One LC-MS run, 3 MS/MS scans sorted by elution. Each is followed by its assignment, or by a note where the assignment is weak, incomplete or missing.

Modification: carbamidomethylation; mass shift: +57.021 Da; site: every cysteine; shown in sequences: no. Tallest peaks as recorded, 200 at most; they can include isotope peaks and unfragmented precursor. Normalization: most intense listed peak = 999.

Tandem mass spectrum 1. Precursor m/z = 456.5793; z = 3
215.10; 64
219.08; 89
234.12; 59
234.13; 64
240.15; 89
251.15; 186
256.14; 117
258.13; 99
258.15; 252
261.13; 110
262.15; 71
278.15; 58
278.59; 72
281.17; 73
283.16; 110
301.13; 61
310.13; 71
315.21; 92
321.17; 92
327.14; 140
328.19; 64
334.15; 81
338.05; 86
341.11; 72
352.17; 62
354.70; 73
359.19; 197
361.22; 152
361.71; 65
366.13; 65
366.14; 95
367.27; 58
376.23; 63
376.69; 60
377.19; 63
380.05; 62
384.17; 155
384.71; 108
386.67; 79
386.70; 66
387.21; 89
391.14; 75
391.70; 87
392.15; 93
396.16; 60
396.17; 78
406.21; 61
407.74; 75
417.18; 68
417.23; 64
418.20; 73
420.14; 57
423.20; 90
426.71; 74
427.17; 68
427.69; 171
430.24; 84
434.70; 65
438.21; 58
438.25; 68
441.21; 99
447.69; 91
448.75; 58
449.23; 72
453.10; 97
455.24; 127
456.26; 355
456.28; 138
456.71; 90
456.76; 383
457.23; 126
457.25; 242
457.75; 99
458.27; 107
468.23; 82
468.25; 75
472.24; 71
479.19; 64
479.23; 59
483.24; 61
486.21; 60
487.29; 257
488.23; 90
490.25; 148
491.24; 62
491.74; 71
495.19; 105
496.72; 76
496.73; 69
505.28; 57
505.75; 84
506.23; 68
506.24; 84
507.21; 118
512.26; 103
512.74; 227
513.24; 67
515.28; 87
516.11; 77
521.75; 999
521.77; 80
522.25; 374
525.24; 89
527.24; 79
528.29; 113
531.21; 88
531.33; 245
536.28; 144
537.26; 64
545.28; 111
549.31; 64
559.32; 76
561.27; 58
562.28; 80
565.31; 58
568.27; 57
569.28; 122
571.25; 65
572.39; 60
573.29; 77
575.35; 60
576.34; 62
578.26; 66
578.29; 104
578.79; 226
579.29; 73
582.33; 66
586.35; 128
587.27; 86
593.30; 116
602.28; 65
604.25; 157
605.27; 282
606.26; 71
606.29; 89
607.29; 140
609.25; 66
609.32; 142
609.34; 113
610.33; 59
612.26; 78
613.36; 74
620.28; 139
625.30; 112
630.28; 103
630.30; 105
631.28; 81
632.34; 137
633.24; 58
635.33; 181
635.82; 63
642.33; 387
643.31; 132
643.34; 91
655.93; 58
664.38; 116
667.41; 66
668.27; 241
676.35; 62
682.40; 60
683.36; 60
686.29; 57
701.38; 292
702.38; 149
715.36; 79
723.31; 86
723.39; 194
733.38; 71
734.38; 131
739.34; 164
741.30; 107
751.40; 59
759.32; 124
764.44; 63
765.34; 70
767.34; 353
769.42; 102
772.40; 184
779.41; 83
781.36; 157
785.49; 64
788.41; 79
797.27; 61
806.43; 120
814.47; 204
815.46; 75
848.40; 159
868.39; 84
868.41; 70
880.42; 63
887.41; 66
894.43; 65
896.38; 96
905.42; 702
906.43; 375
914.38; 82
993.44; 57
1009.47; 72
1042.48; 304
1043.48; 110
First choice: VILHGDKDDVEK (good, 90%)
Fragment matches: [(490.25, "y4"), (605.27, "y5"), (733.38, "y6"), (848.40, "y7"), (905.42, "y8"), (1042.48, "y9"), (521.75, "y9++"), (578.29, "y10++"), (258.15, "y2-H2O"), (472.24, "y4-H2O"), (587.27, "y5-H2O"), (715.36, "y6-H2O"), (887.41, "y8-H2O"), (512.74, "y9-H2O++"), (569.28, "y10-H2O++"), (423.20, "internal LHGD"), (513.24, "y9-H2O++ iso1"), (522.25, "y9++ iso1"), (906.43, "y8 iso1"), (1043.48, "y9 iso1")]

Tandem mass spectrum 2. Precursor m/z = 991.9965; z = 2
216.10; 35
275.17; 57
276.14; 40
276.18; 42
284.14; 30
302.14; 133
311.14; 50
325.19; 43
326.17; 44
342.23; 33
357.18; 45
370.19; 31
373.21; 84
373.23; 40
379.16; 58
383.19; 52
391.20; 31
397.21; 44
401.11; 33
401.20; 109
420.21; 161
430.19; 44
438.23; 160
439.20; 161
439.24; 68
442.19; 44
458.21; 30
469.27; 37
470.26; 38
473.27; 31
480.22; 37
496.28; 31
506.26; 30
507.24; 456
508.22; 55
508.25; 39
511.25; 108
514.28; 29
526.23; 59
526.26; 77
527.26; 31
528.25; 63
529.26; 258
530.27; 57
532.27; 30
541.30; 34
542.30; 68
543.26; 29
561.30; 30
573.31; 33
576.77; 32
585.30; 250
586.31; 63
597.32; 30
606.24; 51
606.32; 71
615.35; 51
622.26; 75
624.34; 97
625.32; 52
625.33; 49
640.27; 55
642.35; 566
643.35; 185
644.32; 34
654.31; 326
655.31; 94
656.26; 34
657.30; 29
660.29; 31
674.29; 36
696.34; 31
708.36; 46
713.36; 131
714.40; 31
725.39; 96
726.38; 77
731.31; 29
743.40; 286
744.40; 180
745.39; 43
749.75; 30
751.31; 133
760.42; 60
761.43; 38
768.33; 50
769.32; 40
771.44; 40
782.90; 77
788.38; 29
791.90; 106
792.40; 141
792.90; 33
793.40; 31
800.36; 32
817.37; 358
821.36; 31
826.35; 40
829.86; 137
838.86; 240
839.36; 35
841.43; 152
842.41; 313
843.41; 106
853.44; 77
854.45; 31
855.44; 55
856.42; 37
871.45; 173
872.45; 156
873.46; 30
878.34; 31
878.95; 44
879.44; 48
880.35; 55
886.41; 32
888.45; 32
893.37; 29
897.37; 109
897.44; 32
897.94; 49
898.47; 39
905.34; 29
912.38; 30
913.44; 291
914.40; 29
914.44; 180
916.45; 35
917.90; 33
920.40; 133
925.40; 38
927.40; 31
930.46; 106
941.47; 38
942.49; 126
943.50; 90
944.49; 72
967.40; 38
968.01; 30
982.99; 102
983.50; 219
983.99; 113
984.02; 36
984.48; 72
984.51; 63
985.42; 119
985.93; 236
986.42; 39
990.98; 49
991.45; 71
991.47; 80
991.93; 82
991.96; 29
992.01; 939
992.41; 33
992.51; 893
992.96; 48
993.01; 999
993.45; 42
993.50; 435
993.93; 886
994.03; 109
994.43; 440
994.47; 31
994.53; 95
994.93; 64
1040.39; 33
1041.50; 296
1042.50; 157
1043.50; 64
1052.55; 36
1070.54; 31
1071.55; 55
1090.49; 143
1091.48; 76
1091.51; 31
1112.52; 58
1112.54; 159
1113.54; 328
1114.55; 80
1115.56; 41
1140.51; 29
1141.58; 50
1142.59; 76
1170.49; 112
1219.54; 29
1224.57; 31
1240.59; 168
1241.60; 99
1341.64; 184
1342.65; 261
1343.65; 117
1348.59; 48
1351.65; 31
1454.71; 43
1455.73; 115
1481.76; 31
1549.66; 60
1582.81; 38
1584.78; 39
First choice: unidentified

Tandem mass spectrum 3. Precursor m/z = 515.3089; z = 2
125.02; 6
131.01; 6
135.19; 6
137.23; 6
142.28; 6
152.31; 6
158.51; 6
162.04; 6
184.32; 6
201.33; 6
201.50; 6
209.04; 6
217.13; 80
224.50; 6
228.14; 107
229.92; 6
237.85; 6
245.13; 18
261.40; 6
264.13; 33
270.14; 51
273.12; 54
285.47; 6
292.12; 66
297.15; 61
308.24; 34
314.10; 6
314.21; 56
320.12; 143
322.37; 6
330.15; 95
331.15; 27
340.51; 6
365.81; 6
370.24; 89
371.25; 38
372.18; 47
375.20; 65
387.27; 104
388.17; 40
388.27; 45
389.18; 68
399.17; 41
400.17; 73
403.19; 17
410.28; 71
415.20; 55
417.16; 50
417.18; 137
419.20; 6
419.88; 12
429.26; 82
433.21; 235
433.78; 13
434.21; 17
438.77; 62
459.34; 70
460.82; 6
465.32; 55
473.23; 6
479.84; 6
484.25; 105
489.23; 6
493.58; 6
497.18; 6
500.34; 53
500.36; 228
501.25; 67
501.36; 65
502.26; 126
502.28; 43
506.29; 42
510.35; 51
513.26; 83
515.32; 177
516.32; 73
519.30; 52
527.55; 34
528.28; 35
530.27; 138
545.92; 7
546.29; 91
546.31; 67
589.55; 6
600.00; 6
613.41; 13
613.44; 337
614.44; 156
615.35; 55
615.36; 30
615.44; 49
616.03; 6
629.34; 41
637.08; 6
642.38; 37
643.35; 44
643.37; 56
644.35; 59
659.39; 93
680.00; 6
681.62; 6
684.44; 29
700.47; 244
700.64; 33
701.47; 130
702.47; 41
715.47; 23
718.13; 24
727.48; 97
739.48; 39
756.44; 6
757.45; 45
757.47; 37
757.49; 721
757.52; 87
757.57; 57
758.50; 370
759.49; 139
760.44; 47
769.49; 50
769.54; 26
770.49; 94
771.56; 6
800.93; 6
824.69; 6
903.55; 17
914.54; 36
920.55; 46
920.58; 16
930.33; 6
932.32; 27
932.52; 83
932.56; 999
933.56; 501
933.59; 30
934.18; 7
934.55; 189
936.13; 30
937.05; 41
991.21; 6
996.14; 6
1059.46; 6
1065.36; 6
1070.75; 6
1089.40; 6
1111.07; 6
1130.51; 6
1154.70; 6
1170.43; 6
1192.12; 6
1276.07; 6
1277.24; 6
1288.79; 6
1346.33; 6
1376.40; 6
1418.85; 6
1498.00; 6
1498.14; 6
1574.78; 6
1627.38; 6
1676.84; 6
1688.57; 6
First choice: unidentified

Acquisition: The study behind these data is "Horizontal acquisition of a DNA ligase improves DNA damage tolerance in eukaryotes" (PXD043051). The biological source of the sample is Adineta vaga. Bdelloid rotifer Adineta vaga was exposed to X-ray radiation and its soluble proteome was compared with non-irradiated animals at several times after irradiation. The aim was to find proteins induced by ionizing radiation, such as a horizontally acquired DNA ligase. The sample: material: whole animal soluble protein extract. Proteolysis was carried out with trypsin. Acquisition instrument: timsTOF Pro.